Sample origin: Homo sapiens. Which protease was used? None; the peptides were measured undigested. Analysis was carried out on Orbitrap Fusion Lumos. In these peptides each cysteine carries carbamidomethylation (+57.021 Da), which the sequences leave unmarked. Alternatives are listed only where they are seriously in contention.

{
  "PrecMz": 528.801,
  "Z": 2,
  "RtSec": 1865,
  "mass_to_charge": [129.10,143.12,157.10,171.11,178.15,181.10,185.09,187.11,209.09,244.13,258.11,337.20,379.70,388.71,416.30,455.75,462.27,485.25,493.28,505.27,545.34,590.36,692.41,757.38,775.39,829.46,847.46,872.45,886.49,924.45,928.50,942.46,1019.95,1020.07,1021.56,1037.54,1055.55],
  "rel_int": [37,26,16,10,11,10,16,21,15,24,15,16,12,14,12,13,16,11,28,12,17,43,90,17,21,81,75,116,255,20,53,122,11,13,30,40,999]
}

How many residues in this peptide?
Its length is 9 residues.

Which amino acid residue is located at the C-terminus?
K, lysine.

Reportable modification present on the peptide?
No, there is none to report.

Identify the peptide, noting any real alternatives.
1. AVGHFELRK [99%]

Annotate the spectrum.
416.30: y3 +LRK
545.34: y4 +E
692.41: y5 +F
829.46: y6 +H
886.49: y7 +G
493.28: y8 2+ +V
171.11: b2 +AV
455.75: b8 2+
129.10: y1-H2O
143.12: a2

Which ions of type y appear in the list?
y3, y4, y5, y6, y7 and y8.

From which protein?
Ankyrin repeat and SOCS box protein 8 (ASB8, Q9H765), residues 214 to 222.